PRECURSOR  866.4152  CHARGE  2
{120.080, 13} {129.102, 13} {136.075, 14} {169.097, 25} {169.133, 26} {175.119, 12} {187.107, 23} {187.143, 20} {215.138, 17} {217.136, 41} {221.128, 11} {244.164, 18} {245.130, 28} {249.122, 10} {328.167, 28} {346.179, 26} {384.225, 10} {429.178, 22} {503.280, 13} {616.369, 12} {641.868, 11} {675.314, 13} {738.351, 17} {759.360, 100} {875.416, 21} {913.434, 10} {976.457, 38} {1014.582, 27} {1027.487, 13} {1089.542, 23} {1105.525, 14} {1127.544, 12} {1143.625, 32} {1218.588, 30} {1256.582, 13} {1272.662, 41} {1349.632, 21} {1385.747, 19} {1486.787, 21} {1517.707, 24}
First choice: DVPAMEITHTFWER, firm
Calculated monoisotopic mass: 1730.8086 Da | Intensity explained: 41% | Cleavages seen: 8 of 13 | Order taken from the database: D1-V2, P3-A4, T10-E13
Annotation: 120.080: imm. F, 175.119: y1, 187.107: a2, 429.178: int. PAME, 675.314: y10^2+, 738.351: y5, 759.360: y12^2+, 875.416: y6, 976.457: y7, 1089.542: y8, 1218.588: y9, 1349.632: y10, 1517.707: y12
Probable second peptide in the scan: IMTLEEGDIILTGTPK [z=2] - 244.164: y2, 245.130: b2, 346.179: b3, 503.280: y5, 1014.582: y10, 1143.625: y11, 1272.662: y12, 1385.747: y13, 1486.787: y14

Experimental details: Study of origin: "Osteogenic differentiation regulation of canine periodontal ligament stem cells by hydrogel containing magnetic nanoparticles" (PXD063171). Sample origin: Canis lupus lupus. Sample conditions: material: periodontal ligament stem cells. Digestion of the proteins employed trypsin. The experiment used Q Exactive as its mass spectrometer.